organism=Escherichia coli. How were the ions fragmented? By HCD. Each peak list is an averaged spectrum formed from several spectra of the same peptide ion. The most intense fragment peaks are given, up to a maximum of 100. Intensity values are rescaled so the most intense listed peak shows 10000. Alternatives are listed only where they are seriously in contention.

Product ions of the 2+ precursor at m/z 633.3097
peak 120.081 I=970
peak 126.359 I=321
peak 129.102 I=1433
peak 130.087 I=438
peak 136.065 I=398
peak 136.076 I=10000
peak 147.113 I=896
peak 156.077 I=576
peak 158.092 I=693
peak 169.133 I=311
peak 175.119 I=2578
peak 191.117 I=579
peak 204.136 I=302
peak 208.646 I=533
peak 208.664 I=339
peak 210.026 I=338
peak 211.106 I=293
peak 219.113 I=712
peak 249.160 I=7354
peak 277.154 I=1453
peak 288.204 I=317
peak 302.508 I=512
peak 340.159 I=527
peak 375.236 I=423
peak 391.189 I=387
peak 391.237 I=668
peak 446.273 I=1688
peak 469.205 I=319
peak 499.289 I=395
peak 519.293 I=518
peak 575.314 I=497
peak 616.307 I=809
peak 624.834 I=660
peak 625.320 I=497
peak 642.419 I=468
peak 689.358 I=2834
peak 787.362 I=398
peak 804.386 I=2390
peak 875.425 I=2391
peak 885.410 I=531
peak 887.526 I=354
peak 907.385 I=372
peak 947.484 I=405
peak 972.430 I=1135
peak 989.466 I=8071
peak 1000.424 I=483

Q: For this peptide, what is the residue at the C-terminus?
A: R, that is, arginine.

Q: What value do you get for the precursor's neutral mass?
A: 1264.605 Da, where the mass equals 2 times (m/z − 1.00728).

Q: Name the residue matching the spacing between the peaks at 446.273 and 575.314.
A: The two peaks differ by 129.041; this matches glutamate (E), residue mass 129.043.

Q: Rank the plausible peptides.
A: {"YINADNEASIR": "almost certain, 99%"}

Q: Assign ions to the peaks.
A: y1 (175.119), y2 (288.204), y3 (375.236), y4 (446.273), y5 (575.314), y6 (689.358), y7 (804.386), y8 (875.425), y9 (989.466), b2 (277.154), y1-NH3 (158.092), y7-NH3 (787.362), y9-NH3 (972.430), a2 (249.160), imm(Y) (136.076)

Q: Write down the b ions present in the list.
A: b2.

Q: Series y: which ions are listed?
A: y1, y2, y3, y4, y5, y6, y7, y8 and y9.

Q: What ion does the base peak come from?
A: mz=136.076; ion=imm(Y); description=the immonium ion of tyrosine

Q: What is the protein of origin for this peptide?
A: Probable acyltransferase FabY (fabY, P0ADQ2), residues 78 to 88.